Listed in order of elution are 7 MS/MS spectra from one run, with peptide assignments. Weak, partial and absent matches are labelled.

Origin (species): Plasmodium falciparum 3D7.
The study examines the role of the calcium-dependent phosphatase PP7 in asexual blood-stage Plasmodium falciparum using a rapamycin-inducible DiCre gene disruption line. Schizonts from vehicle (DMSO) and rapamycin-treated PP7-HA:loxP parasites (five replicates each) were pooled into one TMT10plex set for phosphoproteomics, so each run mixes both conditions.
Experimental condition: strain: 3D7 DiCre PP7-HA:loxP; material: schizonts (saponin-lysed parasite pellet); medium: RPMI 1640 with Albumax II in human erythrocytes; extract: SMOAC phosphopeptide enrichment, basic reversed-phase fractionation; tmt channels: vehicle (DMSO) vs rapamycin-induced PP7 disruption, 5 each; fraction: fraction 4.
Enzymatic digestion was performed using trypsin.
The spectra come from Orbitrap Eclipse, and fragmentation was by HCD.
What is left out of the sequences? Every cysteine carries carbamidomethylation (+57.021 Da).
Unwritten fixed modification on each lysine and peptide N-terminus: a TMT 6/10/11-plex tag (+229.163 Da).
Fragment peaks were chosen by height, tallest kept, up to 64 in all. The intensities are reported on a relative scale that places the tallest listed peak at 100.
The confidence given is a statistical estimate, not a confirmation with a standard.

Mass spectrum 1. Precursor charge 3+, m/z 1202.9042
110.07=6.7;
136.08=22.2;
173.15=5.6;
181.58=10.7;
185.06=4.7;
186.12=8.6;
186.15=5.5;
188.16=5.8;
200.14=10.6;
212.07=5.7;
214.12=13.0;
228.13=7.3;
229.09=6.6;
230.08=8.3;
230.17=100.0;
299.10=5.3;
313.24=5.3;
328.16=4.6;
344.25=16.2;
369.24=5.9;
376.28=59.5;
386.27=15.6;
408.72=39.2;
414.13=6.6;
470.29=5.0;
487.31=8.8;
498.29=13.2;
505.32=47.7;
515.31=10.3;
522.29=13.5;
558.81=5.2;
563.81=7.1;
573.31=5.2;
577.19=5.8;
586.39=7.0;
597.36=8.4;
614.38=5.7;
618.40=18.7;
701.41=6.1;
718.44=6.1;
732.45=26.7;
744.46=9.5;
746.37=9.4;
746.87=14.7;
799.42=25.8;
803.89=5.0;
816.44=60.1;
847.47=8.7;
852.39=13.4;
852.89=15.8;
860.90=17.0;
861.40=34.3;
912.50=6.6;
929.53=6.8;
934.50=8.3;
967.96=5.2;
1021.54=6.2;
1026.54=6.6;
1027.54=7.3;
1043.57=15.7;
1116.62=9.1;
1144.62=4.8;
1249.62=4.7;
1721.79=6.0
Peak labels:
| m/z | ion |
|---|---|
| 376.28 | y1 +K |
| 505.32 | y2 +E |
| 618.40 | y3 +I |
| 732.45 | y4 +N |
| 847.47 | y5 +N(deam) |
| 934.50 | y6 +S |
| 386.27 | b1 +R |
| 515.31 | b2 +E |
| 614.38 | b3 +V |
| 701.41 | b4 +S |
| 816.44 | b5 +D |
| 408.72 | b5^2 |
| 929.53 | b6 +L |
| 1043.57 | b7 +N |
| 522.29 | b7^2 |
| 1144.62 | b8 +T |
| 487.31 | y2-H2O |
| 498.29 | b2-NH3 |
| 597.36 | b3-NH3 |
| 799.42 | b5-NH3 |
| 912.50 | b6-NH3 |
| 1026.54 | b7-NH3 |
| 563.81 | b8-H2O^2 |
| 746.37 | b11-H2O^2 |
| 1721.79 | b13-NH3 |
| 860.90 | b13-H2O^2 |
| 967.96 | b15-NH3^2 |
| 586.39 | a3 |
| 1116.62 | a8 |
| 186.12 | int VN-CO |
| 200.14 | int LN-CO |
| 214.12 | int VN |
| 228.13 | int LN |
| 229.09 | int NN |
| 230.08 | int DN |
| 328.16 | int NVN |
| 136.08 | imm(Y) |
| 230.17 | cleaved tag |
| 746.87 | b11-H2O^2 13C |
| 861.40 | b13-H2O^2 13C |
| 1027.54 | b7-NH3 13C |
Proposed peptide: REVSDLNTYSDNDVNVNINNS(ph)SN(deam)NIEK
Confidence: high
PTMs: phosphorylation on S21 and deamidation on N23 | Monoisotopic mass: 3605.6888 Da | Precursor neutral mass: 3605.691 Da | Residues the ladder does not order: Y9-S21

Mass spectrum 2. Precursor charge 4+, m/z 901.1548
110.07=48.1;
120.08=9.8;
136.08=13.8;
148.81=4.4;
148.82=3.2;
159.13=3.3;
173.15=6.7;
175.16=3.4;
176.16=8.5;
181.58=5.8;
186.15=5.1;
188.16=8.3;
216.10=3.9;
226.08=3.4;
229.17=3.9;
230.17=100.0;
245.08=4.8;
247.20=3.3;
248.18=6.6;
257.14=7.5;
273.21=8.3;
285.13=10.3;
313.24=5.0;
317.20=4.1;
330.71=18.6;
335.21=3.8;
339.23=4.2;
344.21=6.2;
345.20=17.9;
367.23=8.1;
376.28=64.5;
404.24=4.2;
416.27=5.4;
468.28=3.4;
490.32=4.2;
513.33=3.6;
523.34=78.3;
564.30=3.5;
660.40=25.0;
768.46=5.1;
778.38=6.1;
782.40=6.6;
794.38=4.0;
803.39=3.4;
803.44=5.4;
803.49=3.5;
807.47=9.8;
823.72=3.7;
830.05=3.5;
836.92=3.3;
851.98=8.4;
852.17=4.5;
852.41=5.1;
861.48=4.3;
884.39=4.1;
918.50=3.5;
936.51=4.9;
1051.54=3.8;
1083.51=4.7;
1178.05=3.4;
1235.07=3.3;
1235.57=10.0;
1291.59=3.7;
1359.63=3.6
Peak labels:
| m/z | ion |
|---|---|
| 376.28 | y1 +K |
| 523.34 | y2 +F |
| 660.40 | y3 +H |
| 330.71 | y3^2 |
| 807.47 | y4 +F |
| 404.24 | y4^2 |
| 936.51 | y5 +E |
| 1051.54 | y6 +D |
| 367.23 | b1 +H |
| 468.28 | b2 +T |
| 782.40 | b5 +NAE |
| 918.50 | y5-H2O |
| 339.23 | a1 |
| 216.10 | int TN |
| 245.08 | int ED |
| 257.14 | int FH-CO |
| 285.13 | int FH |
| 110.07 | imm(H) |
| 120.08 | imm(F) |
| 136.08 | imm(Y) |
| 230.17 | cleaved tag |
Proposed peptide: HTNAEGRSRS(ph)S(ph)NNIYTNEEDEFHFK at M+1
Confidence: very low
Other possibilities: HTNAEGRS(ph)RSS(ph)NNIYTNEEDEFHFK at M+1, very low; HTNAEGRS(ph)RS(ph)SNNIYTNEEDEFHFK at M+1, very low; HTNAEGRSRS(ph)SNNIYT(ph)NEEDEFHFK at M+1, very low
These differ only in where the modification sits.
Precursor neutral mass: 3600.590 Da (M+1 peak)

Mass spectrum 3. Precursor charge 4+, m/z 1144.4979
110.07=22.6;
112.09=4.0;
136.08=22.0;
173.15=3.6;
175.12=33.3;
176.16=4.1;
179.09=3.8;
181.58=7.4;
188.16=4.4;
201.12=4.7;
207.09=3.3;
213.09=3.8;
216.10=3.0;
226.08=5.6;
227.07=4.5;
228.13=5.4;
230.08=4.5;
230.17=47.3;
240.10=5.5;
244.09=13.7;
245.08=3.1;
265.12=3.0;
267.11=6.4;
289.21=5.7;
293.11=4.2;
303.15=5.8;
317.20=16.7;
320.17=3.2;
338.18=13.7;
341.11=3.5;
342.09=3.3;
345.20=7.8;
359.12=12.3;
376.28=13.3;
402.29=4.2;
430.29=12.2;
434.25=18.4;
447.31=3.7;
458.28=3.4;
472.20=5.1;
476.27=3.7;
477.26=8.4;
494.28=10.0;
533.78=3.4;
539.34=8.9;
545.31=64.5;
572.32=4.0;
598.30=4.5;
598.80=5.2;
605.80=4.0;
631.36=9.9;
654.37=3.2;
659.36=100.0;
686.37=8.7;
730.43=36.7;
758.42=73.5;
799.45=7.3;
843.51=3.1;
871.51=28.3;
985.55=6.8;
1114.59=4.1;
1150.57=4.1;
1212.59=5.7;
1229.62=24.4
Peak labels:
| m/z | ion |
|---|---|
| 175.12 | y1 +R |
| 494.28 | y3 +YR |
| 605.80 | y9^2 |
| 317.20 | b1 +S |
| 430.29 | b2 +L |
| 545.31 | b3 +D |
| 659.36 | b4 +N |
| 758.42 | b5 +V |
| 871.51 | b6 +I |
| 985.55 | b7 +N |
| 1114.59 | b8 +E |
| 1229.62 | b9 +D |
| 476.27 | y3-H2O |
| 477.26 | y3-NH3 |
| 1212.59 | b9-NH3 |
| 289.21 | a1 |
| 402.29 | a2 |
| 631.36 | a4 |
| 730.43 | a5 |
| 843.51 | a6 |
| 216.10 | int NE-CO |
| 226.08 | int NE-H2O |
| 227.07 | int ED-H2O |
| 228.13 | int IN |
| 230.08 | int DN |
| 244.09 | int NE |
| 245.08 | int ED |
| 265.12 | int YE-CO |
| 267.11 | int HE |
| 293.11 | int YE |
| 320.17 | int YR |
| 341.11 | int NED-H2O |
| 359.12 | int NED |
| 472.20 | int INED |
| 110.07 | imm(H) |
| 112.09 | imm(R-NH3) |
| 136.08 | imm(Y) |
| 230.17 | cleaved tag |
Proposed peptide: SLDNVINEDIYEQQNS(ph)HETET(ph)ERDDLQTMQDYRR at M+1
Confidence: very low
Other possibilities: SLDNVINEDIYEQQNS(ph)HET(ph)ETERDDLQTMQDYRR at M+1, very low; SLDNVINEDIY(ph)EQQNS(ph)HETETERDDLQTMQDYRR at M+1, very low; SLDNVINEDIYEQQNSHET(ph)ET(ph)ERDDLQTMQDYRR at M+1, very low
These differ only in where the modification sits.
Precursor neutral mass: 4573.962 Da (M+1 peak)

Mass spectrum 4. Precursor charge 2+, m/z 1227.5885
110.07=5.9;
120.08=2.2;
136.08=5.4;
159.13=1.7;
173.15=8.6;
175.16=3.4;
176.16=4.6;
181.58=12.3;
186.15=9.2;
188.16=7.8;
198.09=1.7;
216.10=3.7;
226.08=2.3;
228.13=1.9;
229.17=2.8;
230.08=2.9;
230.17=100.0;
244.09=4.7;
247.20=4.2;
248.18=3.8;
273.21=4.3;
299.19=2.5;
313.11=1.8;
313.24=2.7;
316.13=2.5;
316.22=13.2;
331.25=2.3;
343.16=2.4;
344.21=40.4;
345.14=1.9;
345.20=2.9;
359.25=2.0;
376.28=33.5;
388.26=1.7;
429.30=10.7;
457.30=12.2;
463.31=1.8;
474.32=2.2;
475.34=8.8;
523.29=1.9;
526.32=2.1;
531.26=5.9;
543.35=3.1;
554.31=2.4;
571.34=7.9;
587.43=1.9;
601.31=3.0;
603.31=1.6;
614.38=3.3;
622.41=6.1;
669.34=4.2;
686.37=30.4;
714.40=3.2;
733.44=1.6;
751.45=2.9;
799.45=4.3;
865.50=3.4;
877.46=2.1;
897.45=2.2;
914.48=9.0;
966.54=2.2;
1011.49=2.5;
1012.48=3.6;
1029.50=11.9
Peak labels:
| m/z | ion |
|---|---|
| 376.28 | y1 +K |
| 475.34 | y2 +V |
| 622.41 | y3 +F |
| 751.45 | y4 +E |
| 865.50 | y5 +N |
| 966.54 | y6 +T |
| 344.21 | b1 +N |
| 457.30 | b2 +L |
| 571.34 | b3 +N |
| 686.37 | b4 +D |
| 799.45 | b5 +L |
| 914.48 | b6 +D |
| 1029.50 | b7 +D |
| 359.25 | y1-NH3 |
| 733.44 | y4-H2O |
| 554.31 | b3-NH3 |
| 669.34 | b4-NH3 |
| 897.45 | b6-NH3 |
| 1011.49 | b7-H2O |
| 1012.48 | b7-NH3 |
| 316.22 | a1 |
| 429.30 | a2 |
| 543.35 | a3 |
| 198.09 | int TN-H2O |
| 216.10 | int TN |
| 228.13 | int LN |
| 230.08 | int ND |
| 244.09 | int DQ |
| 343.16 | int LND |
| 345.14 | int TNE |
| 120.08 | imm(F) |
| 136.08 | imm(Y) |
| 230.17 | cleaved tag |
Proposed peptide: NLNDLDDQS(ph)YTNEFVK at M+1
Confidence: moderate
Other possibilities: NLNDLDDQSY(ph)TNEFVK at M+1, very low
These differ only in where the modification sits.
Precursor neutral mass: 2453.162 Da (M+1 peak)

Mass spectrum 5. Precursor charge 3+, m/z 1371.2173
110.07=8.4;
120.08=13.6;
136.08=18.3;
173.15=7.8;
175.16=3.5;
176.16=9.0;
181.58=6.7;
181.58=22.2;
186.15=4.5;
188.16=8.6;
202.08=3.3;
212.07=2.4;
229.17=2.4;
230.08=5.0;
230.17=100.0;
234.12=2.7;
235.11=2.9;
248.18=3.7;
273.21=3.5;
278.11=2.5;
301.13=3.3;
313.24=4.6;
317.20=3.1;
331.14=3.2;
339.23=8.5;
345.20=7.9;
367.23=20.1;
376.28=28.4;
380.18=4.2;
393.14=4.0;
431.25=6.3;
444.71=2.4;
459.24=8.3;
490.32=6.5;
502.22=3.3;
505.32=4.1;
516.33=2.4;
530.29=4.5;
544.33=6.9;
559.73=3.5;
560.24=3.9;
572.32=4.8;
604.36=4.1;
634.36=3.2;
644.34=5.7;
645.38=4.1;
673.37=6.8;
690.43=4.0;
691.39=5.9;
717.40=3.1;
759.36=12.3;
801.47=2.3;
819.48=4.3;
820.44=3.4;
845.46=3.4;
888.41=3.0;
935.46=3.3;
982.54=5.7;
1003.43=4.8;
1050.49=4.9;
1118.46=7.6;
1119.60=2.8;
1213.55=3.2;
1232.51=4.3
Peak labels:
| m/z | ion |
|---|---|
| 376.28 | y1 +K |
| 490.32 | y2 +N |
| 604.36 | y3 +N |
| 691.39 | y4 +S |
| 820.44 | y5 +E |
| 935.46 | y6 +D |
| 1050.49 | y7 +D |
| 1213.55 | y8 +Y |
| 367.23 | b1 +H |
| 530.29 | b2 +Y |
| 644.34 | b3 +N |
| 759.36 | b4 +D |
| 380.18 | b4^2 |
| 888.41 | b5 +E |
| 444.71 | b5^2 |
| 1003.43 | b6 +D |
| 502.22 | b6^2 |
| 1118.46 | b7 +D |
| 559.73 | b7^2 |
| 1232.51 | b8 +N |
| 339.23 | a1 |
| 393.14 | int YND |
| 110.07 | imm(H) |
| 120.08 | imm(F) |
| 136.08 | imm(Y) |
| 230.17 | cleaved tag |
| 560.24 | b7^2 13C |
Proposed peptide: HYNDEDDNYDSNFYNDFFS(ph)NAYDDESNNK at M+2
Confidence: low
Other possibilities: HYNDEDDNYDS(ph)NFYNDFFSNAYDDESNNK at M+2, very low; HYNDEDDNYDSNFY(ph)NDFFSNAYDDESNNK at M+2, very low; HYNDEDDNY(ph)DSNFYNDFFSNAYDDESNNK at M+2, very low
These differ only in where the modification sits.
Precursor neutral mass: 4110.630 Da (M+2 peak)

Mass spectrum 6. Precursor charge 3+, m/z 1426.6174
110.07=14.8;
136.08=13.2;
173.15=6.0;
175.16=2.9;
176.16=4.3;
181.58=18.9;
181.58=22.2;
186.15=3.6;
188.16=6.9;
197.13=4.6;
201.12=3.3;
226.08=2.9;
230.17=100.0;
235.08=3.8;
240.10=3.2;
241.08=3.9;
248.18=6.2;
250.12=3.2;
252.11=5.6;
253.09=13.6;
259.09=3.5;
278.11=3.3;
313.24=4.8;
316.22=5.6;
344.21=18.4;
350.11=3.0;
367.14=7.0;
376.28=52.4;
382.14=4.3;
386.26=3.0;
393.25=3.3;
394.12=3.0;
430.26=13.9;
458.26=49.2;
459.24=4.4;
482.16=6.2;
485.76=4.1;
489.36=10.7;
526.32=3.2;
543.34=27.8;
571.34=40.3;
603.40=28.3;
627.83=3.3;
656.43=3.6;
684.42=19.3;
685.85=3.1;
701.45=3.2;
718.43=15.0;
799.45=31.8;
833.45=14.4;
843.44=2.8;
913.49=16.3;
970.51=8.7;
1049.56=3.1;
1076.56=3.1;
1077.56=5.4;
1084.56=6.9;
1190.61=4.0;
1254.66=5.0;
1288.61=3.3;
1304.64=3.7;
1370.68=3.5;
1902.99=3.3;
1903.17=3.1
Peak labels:
| m/z | ion |
|---|---|
| 376.28 | y1 +K |
| 489.36 | y2 +I |
| 603.40 | y3 +N |
| 718.43 | y4 +D |
| 833.45 | y5 +D |
| 970.51 | y6 +H |
| 485.76 | y6^2 |
| 1084.56 | y7 +N |
| 1254.66 | y9 +GL |
| 627.83 | y9^2 |
| 344.21 | b1 +N |
| 458.26 | b2 +N |
| 571.34 | b3 +I |
| 684.42 | b4 +I |
| 799.45 | b5 +D |
| 913.49 | b6 +N |
| 1076.56 | b7 +Y |
| 1190.61 | b8 +N |
| 1304.64 | b9 +N |
| 316.22 | a1 |
| 430.26 | a2 |
| 543.34 | a3 |
| 656.43 | a4 |
| 250.12 | int NY-CO |
| 252.11 | int NH |
| 253.09 | int HD |
| 278.11 | int NY |
| 367.14 | int NHD |
| 394.12 | int YDD |
| 482.16 | int NHDD |
| 110.07 | imm(H) |
| 136.08 | imm(Y) |
| 230.17 | cleaved tag |
Proposed peptide: NNIIDNYNNYDDINS(ph)S(ph)NEIT(ph)IDGLNHDDNIK
Confidence: very low
Other possibilities: NNIIDNYNNY(ph)DDINS(ph)S(ph)NEITIDGLNHDDNIK, very low; NNIIDNYNNY(ph)DDINS(ph)SNEIT(ph)IDGLNHDDNIK, very low; NNIIDNYNNY(ph)DDINSS(ph)NEIT(ph)IDGLNHDDNIK, very low
These differ only in where the modification sits.
Precursor neutral mass: 4276.830 Da

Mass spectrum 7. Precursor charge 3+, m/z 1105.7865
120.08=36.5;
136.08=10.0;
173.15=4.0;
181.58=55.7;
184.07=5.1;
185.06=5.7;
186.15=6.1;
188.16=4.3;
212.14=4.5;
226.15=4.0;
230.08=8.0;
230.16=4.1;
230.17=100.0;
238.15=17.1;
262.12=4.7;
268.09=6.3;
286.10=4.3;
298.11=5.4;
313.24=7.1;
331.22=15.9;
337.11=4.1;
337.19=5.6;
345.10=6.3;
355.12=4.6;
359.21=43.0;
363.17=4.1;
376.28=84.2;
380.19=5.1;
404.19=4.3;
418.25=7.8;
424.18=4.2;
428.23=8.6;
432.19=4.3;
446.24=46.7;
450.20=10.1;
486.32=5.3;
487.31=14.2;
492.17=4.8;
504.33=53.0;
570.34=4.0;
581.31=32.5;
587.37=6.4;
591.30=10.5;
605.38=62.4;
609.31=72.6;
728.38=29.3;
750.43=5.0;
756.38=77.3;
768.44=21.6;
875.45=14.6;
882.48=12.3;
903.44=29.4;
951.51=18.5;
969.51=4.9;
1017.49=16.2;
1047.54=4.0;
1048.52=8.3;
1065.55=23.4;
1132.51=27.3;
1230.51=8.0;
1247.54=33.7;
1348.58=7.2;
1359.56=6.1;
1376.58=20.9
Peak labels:
| m/z | ion |
|---|---|
| 376.28 | y1 +K |
| 504.33 | y2 +Q |
| 605.38 | y3 +T |
| 768.44 | y4 +Y |
| 882.48 | y5 +N |
| 359.21 | b1 +E |
| 446.24 | b2 +S |
| 609.31 | b3 +Y |
| 756.38 | b4 +F |
| 903.44 | b5 +F |
| 1017.49 | b6 +N |
| 1132.51 | b7 +D |
| 1247.54 | b8 +D |
| 1376.58 | b9 +E |
| 486.32 | y2-H2O |
| 487.31 | y2-NH3 |
| 587.37 | y3-H2O |
| 750.43 | y4-H2O |
| 951.51 | y6-H3PO4 |
| 1065.55 | y7-H3PO4 |
| 428.23 | b2-H2O |
| 591.30 | b3-H2O |
| 1230.51 | b8-NH3 |
| 1359.56 | b9-NH3 |
| 331.22 | a1 |
| 418.25 | a2 |
| 581.31 | a3 |
| 728.38 | a4 |
| 875.45 | a5 |
| 1348.58 | a9 |
| 230.08 | int ND |
| 262.12 | int FN |
| 345.10 | int NDD |
| 492.17 | int FNDD |
| 120.08 | imm(F) |
| 136.08 | imm(Y) |
| 230.17 | cleaved tag |
Proposed peptide: ESYFFNDDEIS(ph)DTS(ph)LNS(ph)NYTQK
Confidence: low
Other possibilities: ESYFFNDDEIS(ph)DT(ph)SLNS(ph)NYTQK, very low; ESYFFNDDEISDT(ph)S(ph)LNS(ph)NYTQK, very low
These differ only in where the modification sits.
Precursor neutral mass: 3314.338 Da